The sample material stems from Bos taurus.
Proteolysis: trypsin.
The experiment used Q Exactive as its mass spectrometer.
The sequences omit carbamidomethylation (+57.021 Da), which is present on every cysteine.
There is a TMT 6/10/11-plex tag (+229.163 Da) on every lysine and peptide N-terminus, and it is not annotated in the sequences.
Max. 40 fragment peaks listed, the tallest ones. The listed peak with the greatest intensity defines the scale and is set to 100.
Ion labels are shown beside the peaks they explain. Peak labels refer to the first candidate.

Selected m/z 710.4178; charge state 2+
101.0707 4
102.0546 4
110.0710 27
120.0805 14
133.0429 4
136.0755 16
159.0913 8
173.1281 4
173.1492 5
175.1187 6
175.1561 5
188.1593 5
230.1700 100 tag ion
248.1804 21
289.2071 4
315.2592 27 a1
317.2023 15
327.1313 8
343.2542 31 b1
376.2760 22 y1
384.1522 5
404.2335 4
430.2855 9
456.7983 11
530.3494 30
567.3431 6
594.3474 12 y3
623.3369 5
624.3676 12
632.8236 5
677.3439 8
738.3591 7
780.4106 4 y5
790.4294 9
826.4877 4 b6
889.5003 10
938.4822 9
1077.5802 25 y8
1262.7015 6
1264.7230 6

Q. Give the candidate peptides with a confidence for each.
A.
- IPSLADSMK | good
Another precursor seems to contribute: SSWSLVPGK (2+), giving b2 404.2335, y3 530.3494, b4 677.3439, b5 790.4294, b6 889.5003